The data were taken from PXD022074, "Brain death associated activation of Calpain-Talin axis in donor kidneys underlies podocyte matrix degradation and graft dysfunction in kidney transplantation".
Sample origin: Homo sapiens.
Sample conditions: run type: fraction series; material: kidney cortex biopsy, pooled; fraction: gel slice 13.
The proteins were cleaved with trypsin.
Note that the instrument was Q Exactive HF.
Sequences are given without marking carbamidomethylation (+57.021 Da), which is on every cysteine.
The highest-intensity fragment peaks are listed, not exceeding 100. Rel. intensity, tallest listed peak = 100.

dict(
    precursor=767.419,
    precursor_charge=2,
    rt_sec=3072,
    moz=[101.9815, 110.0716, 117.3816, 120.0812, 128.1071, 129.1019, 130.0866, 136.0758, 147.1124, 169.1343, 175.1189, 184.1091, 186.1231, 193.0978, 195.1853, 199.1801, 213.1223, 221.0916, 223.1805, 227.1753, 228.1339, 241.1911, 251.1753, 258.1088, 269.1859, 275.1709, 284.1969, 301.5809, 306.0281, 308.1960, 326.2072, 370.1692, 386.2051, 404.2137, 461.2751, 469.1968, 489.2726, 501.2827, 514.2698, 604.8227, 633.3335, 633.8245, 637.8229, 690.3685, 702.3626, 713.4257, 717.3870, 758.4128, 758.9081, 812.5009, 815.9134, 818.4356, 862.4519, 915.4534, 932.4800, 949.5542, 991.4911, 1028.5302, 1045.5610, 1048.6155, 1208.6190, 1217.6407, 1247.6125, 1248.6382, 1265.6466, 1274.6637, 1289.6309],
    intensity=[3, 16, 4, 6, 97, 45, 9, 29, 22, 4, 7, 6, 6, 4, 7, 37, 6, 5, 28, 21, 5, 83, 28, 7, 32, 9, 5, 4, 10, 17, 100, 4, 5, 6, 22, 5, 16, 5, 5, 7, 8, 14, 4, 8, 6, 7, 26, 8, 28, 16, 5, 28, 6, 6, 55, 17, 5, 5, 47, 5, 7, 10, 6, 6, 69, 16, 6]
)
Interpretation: [Acetyl]-ILGYINTGKQEGAK
Confidence: 75%
Other candidates: -
Measured neutral mass: 1532.823 Da
Peak annotations:
y1 147.1124
y3 275.1709
y4 404.2137
y7 717.3870
y8 818.4356
y9 932.4800
y10 1045.5610
y11 1208.6190
y11++ 604.8227
y12 1265.6466
y12++ 633.3335
b2 269.1859
b3 326.2072
b4 489.2726
y1-H2O 129.1019
y1-NH3 130.0866
y4-H2O 386.2051
y9-NH3 915.4534
y10-NH3 1028.5302
b2-H2O 251.1753
b3-H2O 308.1960
a1 128.1071
a2 241.1911
a4 461.2751
prec-H2O++ 758.4128
prec-NH3++ 758.9081
int(GK) 186.1231
int(GY-CO) 193.0978
int(GY) 221.0916
int(IN) 228.1339
int(QE) 258.1088
Y immonium 136.0758